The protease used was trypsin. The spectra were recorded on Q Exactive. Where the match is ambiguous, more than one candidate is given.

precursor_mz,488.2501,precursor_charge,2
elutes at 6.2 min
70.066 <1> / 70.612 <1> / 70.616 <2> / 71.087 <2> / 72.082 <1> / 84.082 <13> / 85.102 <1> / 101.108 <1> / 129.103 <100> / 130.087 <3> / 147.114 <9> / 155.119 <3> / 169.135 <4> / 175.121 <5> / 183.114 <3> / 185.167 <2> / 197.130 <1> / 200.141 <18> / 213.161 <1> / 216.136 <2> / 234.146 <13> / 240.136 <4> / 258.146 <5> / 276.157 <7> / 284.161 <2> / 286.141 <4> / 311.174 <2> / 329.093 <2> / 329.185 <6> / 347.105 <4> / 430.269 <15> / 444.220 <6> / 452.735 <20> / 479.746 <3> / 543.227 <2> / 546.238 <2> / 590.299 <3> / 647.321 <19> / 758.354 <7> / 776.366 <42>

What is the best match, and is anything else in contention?
AKEGC[+57.0215]PVSK (0.99)

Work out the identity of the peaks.
imm. P 70.066; imm. V 72.082; imm. K-NH3 84.082; imm. K 101.108; y(1)-H2O 129.103; y(1)-NH3 130.087; y(1) 147.114; internal PV-CO 169.135; b(2)-NH3 183.114; internal PV 197.130; b(2) 200.141; y(2)-H2O 216.136; y(2) 234.146; internal KE-H2O 240.136; internal KE 258.146; internal PVS 284.161; b(3)-H2O 311.174; internal EGC[+57.0215]-H2O 329.093; b(3) 329.185; internal EGC[+57.0215] 347.105; y(4) 430.269; y(8)-NH3++ 444.220; y(8)++ 452.735; b(5) 546.238; y(5) 590.299; y(6) 647.321; y(7)-H2O 758.354; y(7) 776.366

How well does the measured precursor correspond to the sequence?
theoretical_mz=488.2500; error=+0.1 ppm.